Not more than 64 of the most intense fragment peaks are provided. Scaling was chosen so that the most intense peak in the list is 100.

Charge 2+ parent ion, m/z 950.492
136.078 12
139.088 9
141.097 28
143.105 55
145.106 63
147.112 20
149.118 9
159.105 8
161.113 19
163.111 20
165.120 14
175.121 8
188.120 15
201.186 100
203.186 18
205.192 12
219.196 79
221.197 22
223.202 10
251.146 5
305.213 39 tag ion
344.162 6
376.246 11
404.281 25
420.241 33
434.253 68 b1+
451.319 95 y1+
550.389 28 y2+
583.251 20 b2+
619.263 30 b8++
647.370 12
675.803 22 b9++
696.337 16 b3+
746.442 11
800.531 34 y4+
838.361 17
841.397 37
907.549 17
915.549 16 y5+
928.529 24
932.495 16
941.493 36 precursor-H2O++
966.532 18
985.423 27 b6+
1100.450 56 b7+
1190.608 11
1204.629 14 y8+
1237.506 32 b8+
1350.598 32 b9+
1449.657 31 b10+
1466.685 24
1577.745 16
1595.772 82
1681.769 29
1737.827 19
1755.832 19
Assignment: (+304.21)-EC(+45.99)LSSDDHLVK(+304.21) (prob. 99%)
Intensity explained: 38% | Cleavages seen: 8 of 10 | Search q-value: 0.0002 | Measured neutral mass: 1898.969 Da | Order not shown by the fragments: S4-D6

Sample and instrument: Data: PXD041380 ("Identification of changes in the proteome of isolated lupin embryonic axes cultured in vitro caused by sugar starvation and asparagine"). Species in the dataset: Lupinus albus and Lupinus mutabilis. The sample: material: embryonic axes; time: 96 h in vitro culture; medium: Heller medium. Protein cleavage by trypsin. Spectra from Q Exactive.